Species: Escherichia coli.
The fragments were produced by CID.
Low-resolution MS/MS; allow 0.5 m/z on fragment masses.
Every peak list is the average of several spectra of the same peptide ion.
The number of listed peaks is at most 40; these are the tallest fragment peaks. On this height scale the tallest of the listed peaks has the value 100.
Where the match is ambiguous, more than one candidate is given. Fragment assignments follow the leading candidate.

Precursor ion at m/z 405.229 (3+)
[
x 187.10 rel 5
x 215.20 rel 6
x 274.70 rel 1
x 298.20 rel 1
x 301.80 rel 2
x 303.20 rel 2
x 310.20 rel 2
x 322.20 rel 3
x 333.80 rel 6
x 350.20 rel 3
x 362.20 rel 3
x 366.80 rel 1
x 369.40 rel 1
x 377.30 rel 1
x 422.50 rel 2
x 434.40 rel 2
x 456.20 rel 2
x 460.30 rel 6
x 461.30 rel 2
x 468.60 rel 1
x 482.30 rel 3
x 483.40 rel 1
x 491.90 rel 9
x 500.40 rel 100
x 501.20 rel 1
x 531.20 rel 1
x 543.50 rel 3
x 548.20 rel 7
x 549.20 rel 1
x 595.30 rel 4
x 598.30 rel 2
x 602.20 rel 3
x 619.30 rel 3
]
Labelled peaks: 303.20 = y(2); 548.20 = y(4); 619.30 = y(5); 500.40 = y(9)(2+); 215.20 = b(2); 482.30 = b(5); 595.30 = b(6); 333.80 = b(7)(2+); 491.90 = y(9)-17(2+); 187.10 = a(2); 483.40 = b(5) M+1; 549.20 = y(4) M+1
Suggested sequence: TIPGLIANMQR (firm)
Mods: none; Monoisotopic mass: 1212.6649 Da; Intensity explained: 78%; Protein match: Tellurite methyltransferase (tehB, P25397)